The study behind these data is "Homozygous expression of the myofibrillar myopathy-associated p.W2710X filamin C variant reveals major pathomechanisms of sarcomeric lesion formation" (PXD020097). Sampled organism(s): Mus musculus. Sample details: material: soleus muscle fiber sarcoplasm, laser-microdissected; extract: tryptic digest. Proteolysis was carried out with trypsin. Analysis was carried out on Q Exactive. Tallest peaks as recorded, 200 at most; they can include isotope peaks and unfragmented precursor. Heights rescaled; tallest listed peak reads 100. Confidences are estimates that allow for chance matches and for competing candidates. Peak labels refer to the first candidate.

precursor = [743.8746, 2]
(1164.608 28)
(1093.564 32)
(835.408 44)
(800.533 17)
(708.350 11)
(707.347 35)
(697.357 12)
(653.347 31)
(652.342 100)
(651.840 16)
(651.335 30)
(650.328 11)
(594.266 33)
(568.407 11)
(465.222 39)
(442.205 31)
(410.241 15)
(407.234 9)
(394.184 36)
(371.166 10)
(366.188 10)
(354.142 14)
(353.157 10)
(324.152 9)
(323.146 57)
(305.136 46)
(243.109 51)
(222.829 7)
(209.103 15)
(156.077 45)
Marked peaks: 156.077: y1 | 243.109: y2 | 371.166: y3 | 442.205: y4 | 652.342: y6 | 1093.564: y10 | 1164.608: y11 | 651.335: y12 2+ | 323.146: b3 | 394.184: b4 | 465.222: b5 | 594.266: b6 | 707.347: b7 | 835.408: b8 | 353.157: y3-H2O | 354.142: y3-NH3 | 305.136: b3-H2O | 366.188: a4 | 209.103: internal HA | 410.241: internal QPLA | 324.152: b3 isotope | 651.840: y12 2+ isotope | 653.347: y6 isotope | 708.350: b7 isotope
Potential peptides:
1. GQHAAEIQPLAQSH 0.99
Calculated monoisotopic mass: 1485.7324 Da; Explained intensity: 92%; Taxon: Mus musculus; Observed mass: 1485.735 Da